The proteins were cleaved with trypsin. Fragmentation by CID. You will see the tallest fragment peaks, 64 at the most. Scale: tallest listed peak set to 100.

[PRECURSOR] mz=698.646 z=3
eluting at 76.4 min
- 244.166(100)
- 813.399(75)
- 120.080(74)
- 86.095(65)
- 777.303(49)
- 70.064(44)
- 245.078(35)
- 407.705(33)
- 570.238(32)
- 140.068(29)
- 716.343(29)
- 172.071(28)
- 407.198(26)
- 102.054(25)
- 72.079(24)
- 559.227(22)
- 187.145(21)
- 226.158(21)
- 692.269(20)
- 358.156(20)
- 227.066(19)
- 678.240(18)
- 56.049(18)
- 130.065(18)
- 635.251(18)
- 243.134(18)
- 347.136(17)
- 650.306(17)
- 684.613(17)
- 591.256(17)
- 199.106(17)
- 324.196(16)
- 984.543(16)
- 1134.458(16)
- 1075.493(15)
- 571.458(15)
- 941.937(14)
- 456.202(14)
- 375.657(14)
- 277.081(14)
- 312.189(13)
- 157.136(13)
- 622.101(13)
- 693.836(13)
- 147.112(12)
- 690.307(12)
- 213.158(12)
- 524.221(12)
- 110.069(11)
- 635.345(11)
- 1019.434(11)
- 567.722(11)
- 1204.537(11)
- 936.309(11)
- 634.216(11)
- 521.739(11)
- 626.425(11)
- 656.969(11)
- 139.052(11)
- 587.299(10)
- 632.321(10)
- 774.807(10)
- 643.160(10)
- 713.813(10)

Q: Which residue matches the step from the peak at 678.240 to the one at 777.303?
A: Taking the difference yields 99.063, in agreement with valine (V), residue mass 99.068.

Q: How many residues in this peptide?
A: Length: 18 residues.

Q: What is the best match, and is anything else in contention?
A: GNEM(ox)TEVIEDFPELDDPK (0.99)

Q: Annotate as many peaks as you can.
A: 147.112: y1 | 244.166: y2 | 587.299: y5 | 716.343: y6 | 813.399: y7 | 407.198: y7++ | 1075.493: y9 | 1204.537: y10 | 172.071: b2 | 678.240: b6 | 777.303: b7 | 1019.434: b9 | 1134.458: b10 | 456.202: y4-H2O | 650.306: y11-H2O++ | 213.158: int. VI | 227.066: int. ED-H2O | 243.134: int. IE | 245.078: int. ED | 570.238: int. PELDD | 70.064: Imm-P | 72.079: Imm-V | 86.095: Imm-L/I | 102.054: Imm-E | 120.080: Imm-F